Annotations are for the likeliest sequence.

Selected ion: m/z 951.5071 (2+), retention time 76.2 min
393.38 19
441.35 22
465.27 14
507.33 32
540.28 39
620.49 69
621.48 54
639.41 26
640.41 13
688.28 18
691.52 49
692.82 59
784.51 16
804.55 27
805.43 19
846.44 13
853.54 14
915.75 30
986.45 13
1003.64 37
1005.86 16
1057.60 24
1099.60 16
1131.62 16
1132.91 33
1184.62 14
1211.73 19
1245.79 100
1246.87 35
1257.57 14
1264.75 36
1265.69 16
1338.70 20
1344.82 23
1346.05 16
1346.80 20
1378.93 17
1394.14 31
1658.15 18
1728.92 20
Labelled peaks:
* 393.38 = y3
* 507.33 = y4
* 620.49 = y5
* 691.52 = y6
* 804.55 = y7
* 1003.64 = y9
* 1131.62 = y10
* 1245.79 = y11
* 1344.82 = y12
* 1211.73 = b11
* 441.35 = b4-H2O
* 540.28 = b5-H2O
* 639.41 = b6-H2O
* 1264.75 = b12-H2O
* 640.41 = b6-H2O isotope
* 1246.87 = y11 isotope
Candidate peptides:
  ESLEVVNQAQLALNFAR - 99%
Modifications: none
Elemental formula: C83H136N24O27
Monoisotopic mass: 1901.0007 Da
Intensity explained: 52%
Taxon: Sus scrofa
Observed mass: 1901.000 Da
Order taken from the database: E1-V5, A9-Q10, F15-R17

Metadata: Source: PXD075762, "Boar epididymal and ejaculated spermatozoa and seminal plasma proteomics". Sample species: Sus scrofa domesticus. Sample details: strain: Pietrain; material: epididymal spermatozoa; health: mature fertile; fraction: gel band 15; extract: SDS extraction, SDS-PAGE in-gel tryptic digest. Digestion enzyme: trypsin. Instrument used: LTQ Orbitrap Velos. Fragmentation used: CID. MS2 resolution: low (0.5 m/z tolerance).